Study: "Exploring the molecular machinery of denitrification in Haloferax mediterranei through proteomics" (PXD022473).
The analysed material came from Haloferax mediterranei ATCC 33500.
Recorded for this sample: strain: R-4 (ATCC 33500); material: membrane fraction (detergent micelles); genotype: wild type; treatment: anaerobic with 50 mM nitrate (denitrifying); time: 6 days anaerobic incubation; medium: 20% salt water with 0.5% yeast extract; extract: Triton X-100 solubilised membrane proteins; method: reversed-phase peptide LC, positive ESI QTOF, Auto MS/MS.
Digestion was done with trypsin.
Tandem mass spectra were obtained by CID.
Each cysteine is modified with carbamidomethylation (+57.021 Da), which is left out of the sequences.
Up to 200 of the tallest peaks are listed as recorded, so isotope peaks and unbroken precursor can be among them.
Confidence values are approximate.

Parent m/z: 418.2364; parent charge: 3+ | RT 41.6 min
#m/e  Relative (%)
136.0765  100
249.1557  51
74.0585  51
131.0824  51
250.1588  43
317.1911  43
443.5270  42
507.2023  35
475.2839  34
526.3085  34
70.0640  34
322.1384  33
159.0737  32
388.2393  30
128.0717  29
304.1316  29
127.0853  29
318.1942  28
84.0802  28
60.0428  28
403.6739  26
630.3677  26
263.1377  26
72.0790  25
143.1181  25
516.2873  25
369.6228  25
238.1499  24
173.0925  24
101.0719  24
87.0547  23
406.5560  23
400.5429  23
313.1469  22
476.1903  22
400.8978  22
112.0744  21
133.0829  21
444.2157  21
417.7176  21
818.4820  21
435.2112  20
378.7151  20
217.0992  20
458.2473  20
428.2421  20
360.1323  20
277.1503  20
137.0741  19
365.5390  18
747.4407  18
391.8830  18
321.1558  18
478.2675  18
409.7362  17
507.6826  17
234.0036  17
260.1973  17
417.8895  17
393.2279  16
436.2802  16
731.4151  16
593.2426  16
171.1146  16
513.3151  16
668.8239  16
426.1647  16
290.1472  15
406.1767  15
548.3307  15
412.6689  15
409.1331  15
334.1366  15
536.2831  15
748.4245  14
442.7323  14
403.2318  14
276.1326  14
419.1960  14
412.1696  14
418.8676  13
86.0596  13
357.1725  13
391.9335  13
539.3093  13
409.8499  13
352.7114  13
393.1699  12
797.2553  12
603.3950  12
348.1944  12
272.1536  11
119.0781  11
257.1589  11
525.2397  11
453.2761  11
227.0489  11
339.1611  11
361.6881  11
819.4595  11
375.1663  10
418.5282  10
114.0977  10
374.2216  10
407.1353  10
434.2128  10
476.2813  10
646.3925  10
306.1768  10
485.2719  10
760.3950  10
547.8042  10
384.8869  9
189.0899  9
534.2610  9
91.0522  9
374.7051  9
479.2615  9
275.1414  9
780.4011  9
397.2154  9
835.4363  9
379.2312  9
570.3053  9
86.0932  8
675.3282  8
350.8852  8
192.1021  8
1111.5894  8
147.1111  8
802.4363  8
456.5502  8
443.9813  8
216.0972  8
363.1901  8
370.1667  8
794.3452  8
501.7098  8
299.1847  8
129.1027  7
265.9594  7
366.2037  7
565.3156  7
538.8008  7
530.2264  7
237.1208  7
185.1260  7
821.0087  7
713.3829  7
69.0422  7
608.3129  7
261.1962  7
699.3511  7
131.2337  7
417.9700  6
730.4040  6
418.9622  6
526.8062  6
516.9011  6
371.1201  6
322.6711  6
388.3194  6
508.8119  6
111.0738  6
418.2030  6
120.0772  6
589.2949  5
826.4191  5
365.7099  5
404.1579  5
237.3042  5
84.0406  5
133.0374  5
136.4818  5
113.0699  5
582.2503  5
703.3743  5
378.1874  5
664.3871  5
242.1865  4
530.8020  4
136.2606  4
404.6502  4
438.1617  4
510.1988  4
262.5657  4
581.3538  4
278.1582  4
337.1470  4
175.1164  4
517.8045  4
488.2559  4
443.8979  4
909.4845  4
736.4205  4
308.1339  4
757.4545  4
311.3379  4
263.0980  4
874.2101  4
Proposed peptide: none found
Precursor neutral mass: 1251.687 Da